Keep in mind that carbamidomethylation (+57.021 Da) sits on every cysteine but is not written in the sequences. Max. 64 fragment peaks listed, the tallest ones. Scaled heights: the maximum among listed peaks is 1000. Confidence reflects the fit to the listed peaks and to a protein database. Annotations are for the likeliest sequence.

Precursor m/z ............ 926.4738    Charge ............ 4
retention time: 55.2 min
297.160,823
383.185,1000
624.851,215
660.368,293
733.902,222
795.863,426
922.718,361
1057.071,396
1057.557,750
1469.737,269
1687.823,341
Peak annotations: y4++ (297.16), y6++ +GD (383.19), y14++ (795.86), b12++ (624.85), b13++ +A (660.37), b14++ +F (733.90), b20++ (1057.07), b28++ (1469.74)
Ranked matches:
1) RRPQGANVLQGAAFYGLIAEPQPVMASDGDFDRR: 60%
2) other: 40%

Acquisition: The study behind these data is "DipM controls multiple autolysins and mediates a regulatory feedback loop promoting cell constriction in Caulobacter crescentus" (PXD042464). Derived from Caulobacter vibrioides. The digesting enzyme was trypsin. The instrument in this experiment was Q Exactive Plus; ions were fragmented by HCD.